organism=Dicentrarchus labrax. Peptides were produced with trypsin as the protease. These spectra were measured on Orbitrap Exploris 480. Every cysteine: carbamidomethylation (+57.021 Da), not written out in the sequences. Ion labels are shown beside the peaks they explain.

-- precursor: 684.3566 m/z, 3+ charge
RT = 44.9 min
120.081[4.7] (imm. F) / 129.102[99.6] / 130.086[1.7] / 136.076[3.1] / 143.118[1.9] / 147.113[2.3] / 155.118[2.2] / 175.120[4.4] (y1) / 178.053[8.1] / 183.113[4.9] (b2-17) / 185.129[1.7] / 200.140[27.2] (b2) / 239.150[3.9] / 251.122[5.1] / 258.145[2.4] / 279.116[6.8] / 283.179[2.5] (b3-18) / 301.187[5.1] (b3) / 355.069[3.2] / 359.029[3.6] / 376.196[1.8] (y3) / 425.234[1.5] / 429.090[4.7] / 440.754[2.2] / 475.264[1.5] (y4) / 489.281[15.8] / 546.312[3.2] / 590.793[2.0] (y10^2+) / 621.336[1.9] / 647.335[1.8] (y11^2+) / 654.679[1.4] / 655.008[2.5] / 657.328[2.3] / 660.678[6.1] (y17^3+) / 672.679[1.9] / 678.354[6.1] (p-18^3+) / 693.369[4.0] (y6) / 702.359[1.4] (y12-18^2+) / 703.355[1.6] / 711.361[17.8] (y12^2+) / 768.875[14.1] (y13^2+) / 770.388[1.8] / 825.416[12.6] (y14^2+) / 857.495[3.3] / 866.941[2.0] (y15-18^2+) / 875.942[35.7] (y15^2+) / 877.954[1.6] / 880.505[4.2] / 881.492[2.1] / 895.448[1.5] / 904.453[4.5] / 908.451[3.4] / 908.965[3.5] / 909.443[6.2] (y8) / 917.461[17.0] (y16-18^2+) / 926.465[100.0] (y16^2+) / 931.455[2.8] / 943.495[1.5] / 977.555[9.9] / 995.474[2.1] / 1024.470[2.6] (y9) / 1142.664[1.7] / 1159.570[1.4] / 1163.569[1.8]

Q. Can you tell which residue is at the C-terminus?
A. Arginine, symbol R.

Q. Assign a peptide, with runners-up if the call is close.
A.
* AKTTLDQIRDSEFAVNSR | 0.99